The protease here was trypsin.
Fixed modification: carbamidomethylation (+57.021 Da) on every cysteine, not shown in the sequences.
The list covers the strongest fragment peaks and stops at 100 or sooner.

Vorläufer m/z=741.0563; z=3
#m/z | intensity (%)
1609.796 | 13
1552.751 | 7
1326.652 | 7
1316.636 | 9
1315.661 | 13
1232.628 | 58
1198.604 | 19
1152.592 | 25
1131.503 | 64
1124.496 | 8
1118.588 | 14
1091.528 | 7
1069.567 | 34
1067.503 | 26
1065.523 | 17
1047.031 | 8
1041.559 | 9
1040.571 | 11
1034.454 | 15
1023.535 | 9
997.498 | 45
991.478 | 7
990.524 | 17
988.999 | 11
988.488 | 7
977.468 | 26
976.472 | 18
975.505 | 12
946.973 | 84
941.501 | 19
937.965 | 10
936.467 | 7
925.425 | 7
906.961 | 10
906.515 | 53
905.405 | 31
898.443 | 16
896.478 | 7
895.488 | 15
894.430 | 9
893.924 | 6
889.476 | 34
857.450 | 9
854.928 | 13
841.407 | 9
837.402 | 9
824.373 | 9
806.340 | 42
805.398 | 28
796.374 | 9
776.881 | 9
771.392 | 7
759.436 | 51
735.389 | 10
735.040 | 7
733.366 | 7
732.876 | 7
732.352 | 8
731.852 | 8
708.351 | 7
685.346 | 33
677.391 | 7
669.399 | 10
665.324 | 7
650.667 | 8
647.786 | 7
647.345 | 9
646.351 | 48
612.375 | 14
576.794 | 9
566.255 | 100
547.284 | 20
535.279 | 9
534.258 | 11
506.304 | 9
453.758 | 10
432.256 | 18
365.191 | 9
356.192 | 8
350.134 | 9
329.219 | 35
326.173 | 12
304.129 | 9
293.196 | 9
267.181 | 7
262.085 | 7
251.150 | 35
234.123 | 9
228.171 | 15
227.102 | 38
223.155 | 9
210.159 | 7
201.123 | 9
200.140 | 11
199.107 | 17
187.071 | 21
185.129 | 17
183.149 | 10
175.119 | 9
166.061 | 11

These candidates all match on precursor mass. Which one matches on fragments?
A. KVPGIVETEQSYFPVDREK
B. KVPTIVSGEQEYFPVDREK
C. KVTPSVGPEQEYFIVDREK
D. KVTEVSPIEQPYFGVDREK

C, that is, KVTPSVGPEQEYFIVDREK. b and y ions with a match: 6 for A, 7 for B, 29 for C and 8 for D.

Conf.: firm, 99%
Explained peaks:
199.107: int(TP)
201.123: int(VT)
210.159: b2-H2O+
227.102: int(PE)
228.171: b2+
329.219: b3+
432.256: y3+
453.758: y7++
535.279: y8++
547.284: y4+
576.794: b11++
612.375: b6+
646.351: y5+
669.399: b7+
731.852: b13++
732.352: b13++ 13C
735.040: p-H2O+++
735.389: p-NH3+++
759.436: y6+
776.881: y12++
805.398: y13++
854.928: y14++
889.476: y7-NH3+
895.488: b9+
898.443: y15++
906.515: y7+
937.965: y16-H2O++
946.973: y16++
988.488: y17-H2O++
988.999: y17-NH3++
997.498: y17++
1023.535: b10+
1047.031: y18++
1069.567: y8+
1152.592: b11+
1198.604: y9+
1315.661: b12+
1326.652: y10+
1552.751: y12+
1609.796: y13+
Probable co-eluting peptide: EGYPEVGM(+15.99)YYEK, 2+, precursor 740.82. Ions: b2+ 187.071, b3+ 350.134, y6+ 806.340, y7+ 905.405, y8+ 1034.454, y9+ 1131.503